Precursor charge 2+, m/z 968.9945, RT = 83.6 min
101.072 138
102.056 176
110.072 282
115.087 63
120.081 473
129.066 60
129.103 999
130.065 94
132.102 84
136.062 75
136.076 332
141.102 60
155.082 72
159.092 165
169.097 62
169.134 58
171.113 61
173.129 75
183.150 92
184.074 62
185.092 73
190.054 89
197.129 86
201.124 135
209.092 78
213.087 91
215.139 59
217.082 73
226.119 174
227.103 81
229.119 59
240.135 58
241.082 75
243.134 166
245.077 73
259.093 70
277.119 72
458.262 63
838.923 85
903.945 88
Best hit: KSIEGKIEGLTDEFEEL
Conf.: 60%
Other candidates: something else (40%)
Precursor neutral mass: 1935.974 Da
Marked peaks:
102.056  immonium E
120.081  immonium F
132.102  y1
243.134  y2-H2O
458.262  b4
838.923  b15++

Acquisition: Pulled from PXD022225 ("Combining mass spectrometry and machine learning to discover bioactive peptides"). Derived from Mus musculus. The sample: material: brain; strain: C57BL/KS; genotype: Lepr db/+; health: lean control; time: age 15 weeks. Data were acquired on peptides that had not been treated with a protease. Frag. method: HCD.